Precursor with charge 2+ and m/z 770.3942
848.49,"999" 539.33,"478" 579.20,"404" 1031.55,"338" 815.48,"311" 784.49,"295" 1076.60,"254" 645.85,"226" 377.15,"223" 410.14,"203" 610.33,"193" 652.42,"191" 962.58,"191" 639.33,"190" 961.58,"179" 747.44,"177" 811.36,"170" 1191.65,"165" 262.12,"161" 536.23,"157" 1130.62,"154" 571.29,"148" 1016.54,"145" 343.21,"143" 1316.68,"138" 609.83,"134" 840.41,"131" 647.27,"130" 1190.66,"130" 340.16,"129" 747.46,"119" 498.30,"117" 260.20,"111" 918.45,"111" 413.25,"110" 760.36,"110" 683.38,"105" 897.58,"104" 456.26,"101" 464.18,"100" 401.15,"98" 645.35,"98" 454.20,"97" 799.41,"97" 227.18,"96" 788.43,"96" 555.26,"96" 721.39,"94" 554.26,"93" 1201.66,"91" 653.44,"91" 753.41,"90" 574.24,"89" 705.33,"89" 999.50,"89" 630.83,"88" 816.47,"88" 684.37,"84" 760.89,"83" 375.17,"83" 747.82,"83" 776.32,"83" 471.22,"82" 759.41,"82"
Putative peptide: SDFNDITNM(+15.99)LLLK
How sure: 99%
Intensity explained: 34%
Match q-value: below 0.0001
Protein's organism: Homo sapiens
Observed mass: 1538.774 Da
Termini: one end was not made by the enzyme
Interpreted peaks: y2 260.20, internal-NM(+15.99)L 375.17, internal-DFN 377.15, b4 464.18, b5 579.20, y6 747.44, y7-CH4SO 784.49, y7 848.49, y8-CH4SO 897.58, y8 961.58, y8 M+1 962.58, y9 1076.60, y10 1190.66, y10 M+1 1191.65

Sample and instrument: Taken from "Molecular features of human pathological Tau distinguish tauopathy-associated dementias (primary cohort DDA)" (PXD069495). The analysed material came from Homo sapiens. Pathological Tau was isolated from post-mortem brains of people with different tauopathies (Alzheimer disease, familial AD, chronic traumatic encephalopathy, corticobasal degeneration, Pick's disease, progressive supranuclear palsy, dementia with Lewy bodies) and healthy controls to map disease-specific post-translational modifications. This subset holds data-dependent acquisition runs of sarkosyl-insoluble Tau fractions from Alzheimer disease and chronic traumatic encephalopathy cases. Experimental condition: material: cerebral cortex; clinical group: chronic traumatic encephalopathy; extract: sarkosyl-insoluble fraction. Protein cleavage by trypsin. For these measurements the instrument was timsTOF Pro.